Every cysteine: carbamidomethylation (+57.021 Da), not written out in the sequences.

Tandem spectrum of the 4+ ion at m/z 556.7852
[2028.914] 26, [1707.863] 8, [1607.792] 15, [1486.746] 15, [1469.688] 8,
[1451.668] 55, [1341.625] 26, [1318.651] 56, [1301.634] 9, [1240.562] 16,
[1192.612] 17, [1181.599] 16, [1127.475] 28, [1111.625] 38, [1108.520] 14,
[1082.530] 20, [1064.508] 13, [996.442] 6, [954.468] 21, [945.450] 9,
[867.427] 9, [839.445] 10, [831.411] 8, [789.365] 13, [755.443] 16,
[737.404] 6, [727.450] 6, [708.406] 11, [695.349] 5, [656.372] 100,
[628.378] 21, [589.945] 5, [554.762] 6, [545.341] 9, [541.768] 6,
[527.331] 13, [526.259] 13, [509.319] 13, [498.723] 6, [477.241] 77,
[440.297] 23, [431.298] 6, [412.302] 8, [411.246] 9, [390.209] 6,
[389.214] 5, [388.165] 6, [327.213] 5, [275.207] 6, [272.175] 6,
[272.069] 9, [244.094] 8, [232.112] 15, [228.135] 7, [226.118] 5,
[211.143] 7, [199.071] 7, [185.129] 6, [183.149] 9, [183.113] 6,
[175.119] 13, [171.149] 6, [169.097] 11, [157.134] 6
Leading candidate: RLGLSEVQCVQDMYNGVKK
Confidence in the match: 0.99
Competing matches: n/a
Formula: C94H158N28O30S2
Share of listed intensity explained: 42%
Bonds covered: 14 of 18
Precursor neutral mass: 2223.112 Da
Residues whose order the peaks leave open: R1-G3, G16-V17
Peak assignments: 275.207 y2 | 431.298 y4 | 545.341 y5 | 708.406 y6 | 839.445 y7 | 954.468 y8 | 1082.530 y9 | 541.768 y9++ | 1181.599 y10 | 1341.625 y11 | 1469.688 y12 | 327.213 b3 | 440.297 b4 | 527.331 b5 | 656.372 b6 | 755.443 b7 | 1451.668 y12-H2O | 509.319 b5-H2O | 412.302 a4 | 628.378 a6 | 727.450 a7 | 388.165 int VQC

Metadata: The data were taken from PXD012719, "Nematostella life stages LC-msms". Derived from Nematostella vectensis. The enzyme used for digestion was trypsin. MS used: Q Exactive. Fragment peaks have been charge-reduced to 1+ wherever their charge could be determined.